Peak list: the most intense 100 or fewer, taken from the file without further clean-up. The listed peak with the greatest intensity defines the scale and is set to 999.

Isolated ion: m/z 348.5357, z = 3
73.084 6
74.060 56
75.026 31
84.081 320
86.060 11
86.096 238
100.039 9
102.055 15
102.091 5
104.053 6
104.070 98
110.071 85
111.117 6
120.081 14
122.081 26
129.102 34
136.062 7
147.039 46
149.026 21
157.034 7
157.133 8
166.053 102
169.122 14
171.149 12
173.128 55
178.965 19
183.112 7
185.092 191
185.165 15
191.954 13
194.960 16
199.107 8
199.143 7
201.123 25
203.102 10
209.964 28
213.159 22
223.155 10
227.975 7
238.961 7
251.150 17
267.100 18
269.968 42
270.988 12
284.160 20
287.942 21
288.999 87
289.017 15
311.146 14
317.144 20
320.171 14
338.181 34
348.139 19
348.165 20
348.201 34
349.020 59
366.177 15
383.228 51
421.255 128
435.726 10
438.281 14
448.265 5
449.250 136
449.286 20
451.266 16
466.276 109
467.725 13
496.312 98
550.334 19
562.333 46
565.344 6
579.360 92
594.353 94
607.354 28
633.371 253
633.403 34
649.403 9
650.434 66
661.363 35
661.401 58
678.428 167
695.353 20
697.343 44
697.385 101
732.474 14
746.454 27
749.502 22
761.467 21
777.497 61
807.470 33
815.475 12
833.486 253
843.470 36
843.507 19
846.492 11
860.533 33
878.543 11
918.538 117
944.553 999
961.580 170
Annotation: 74.060 = immonium T, 84.081 = immonium K-NH3, 86.096 = immonium L/I, 102.055 = y1-CH4SO, 104.053 = immonium M, 110.071 = immonium H, 166.053 = y1, 199.107 = b2-NH3, 203.102 = y2-CH4SO, 267.100 = y2, 320.171 = int. SIH-H2O, 338.181 = int. SIH, 438.281 = a4, 448.265 = b4-H2O, 449.250 = b4-NH3, 449.286 = int. HIVV, 451.266 = int. SIHI, 466.276 = b4, 562.333 = b5-NH3, 579.360 = b5, 650.434 = a6, 661.401 = b6-NH3, 678.428 = b6, 749.502 = a7, 777.497 = b7, 860.533 = b8-H2O, 878.543 = b8
Matches:
#1 KSIHIVVTM(+15.99) | 99%
Modifications: oxidation on M9; Elemental formula: C46H82N12O13S; Calculated monoisotopic mass: 1042.5845 Da; Precursor mass error: +0.7 ppm; Share of listed intensity explained: 31%; Source protein: Signaling lymphocytic activation molecule (SLAMF1, Q13291); Organism: Homo sapiens; Measured neutral mass: 1042.585 Da

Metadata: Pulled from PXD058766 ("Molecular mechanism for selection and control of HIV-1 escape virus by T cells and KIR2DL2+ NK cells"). The study covers Homo sapiens and Human immunodeficiency virus 1. Conditions of this sample: strain: CD4.221-C*12:02; material: B lymphoblastoid cells; treatment: HIV-1 NL4-3 infection; genotype: virus wild type; time: 3 days post infection; extract: HLA class I peptides (W6/32 immunoprecipitation); fraction: odd fraction pool. Undigested sample; no protease applied. The mass spectrometer used for acquisition was Q Exactive HF.